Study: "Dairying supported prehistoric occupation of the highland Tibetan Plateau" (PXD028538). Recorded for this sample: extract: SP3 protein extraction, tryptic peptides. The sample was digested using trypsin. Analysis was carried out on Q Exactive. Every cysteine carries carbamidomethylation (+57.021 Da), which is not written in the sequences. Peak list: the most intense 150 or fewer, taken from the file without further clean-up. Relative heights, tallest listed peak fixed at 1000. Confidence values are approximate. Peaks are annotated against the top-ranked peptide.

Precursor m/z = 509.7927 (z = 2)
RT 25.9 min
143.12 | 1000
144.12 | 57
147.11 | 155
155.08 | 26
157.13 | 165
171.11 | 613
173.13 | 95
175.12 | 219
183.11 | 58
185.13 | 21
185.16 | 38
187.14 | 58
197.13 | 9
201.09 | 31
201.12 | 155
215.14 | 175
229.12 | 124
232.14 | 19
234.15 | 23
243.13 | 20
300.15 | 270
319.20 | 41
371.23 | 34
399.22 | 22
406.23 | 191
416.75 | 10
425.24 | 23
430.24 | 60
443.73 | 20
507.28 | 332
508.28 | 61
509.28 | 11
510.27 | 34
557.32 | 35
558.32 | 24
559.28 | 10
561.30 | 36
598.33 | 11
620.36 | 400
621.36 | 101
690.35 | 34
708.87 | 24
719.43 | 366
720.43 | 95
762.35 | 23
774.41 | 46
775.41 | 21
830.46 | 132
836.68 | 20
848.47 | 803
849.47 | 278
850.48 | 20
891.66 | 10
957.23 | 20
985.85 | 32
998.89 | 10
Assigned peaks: y1 +K at 147.11; y3 +TA at 319.20; y4 +S at 406.23; y5 +T at 507.28; y6 +I at 620.36; y7 +V at 719.43; y8 +E at 848.47; b2 +AV at 171.11; b3 +E at 300.15; b4 +V at 399.22; y2-NH3 at 201.12; y8-H2O at 830.46; a2 at 143.12; a4 at 371.23; int IT-CO at 187.14; int IT-H2O at 197.13; int IT at 215.14; int VE at 229.12; a2 13C at 144.12; y5 13C at 508.28; y5 13C2 at 509.28; y6 13C at 621.36; y7 13C at 720.43; y8 13C at 849.47; y8 13C2 at 850.48
Top candidate: AVEVITSTAK
Estimated confidence: 0.99
Theoretical neutral mass: 1017.5706 Da
Bonds covered: 7 of 9
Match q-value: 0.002
Precursor neutral mass: 1017.571 Da